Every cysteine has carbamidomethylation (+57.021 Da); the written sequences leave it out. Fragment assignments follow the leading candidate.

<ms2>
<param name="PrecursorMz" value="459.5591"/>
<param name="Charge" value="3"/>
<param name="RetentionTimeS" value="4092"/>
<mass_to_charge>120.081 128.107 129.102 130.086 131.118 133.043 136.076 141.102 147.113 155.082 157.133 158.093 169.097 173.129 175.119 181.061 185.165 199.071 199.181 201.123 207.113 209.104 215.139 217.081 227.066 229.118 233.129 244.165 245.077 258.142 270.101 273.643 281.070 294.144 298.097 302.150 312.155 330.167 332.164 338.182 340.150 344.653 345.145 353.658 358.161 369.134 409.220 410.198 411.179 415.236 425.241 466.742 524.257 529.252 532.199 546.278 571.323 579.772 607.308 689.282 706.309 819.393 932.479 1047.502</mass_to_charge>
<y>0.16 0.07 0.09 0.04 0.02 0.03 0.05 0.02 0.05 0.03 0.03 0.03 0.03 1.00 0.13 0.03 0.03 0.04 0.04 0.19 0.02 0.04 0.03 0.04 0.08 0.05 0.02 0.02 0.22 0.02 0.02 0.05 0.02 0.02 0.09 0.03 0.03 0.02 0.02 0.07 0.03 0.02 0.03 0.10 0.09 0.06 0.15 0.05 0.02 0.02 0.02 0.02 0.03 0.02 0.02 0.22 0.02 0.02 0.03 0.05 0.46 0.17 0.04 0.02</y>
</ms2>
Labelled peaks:
ion	m/z
a2	173.13
y5	706.31
internal ED	245.08
y4	546.28
b2	201.12
y6	819.39
y3	409.22
y1	175.12
y5++	353.66
internal CH	298.10
internal LED	358.16
internal ED-H2O	227.07
y2	338.18
internal CHA	369.13
y4++	273.64
immonium Y	136.08
y6++	410.20
internal DL	229.12
y5-NH3	689.28
internal HA	209.10
y7	932.48
internal ED-CO	217.08
y5-NH3++	345.15
immonium C(cam)	133.04
internal LED-H2O	340.15
b3-H2O	312.16
y1-NH3	158.09
y8++	524.26
y4-NH3	529.25
b3	330.17
y8	1047.50
y7++	466.74
internal CHAY	532.20
y9-H2O++	579.77
internal CH-CO	270.10
internal ICH	411.18
Candidate: SLEDLICHAYR
Estimated confidence: 0.99
Formula: C59H93N17O19S; Error: +0.0 ppm; Explained intensity: 79%; Bonds covered: 9 of 10; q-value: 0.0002; Organism: Treponema denticola; Order not shown by the fragments: S1-L2

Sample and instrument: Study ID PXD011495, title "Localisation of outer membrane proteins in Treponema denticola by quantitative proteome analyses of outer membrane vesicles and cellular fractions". The sample comes from Treponema denticola ATCC 35405. Experimental condition: strain: ATCC 35405. The digesting enzyme was trypsin. Data were collected on Q Exactive.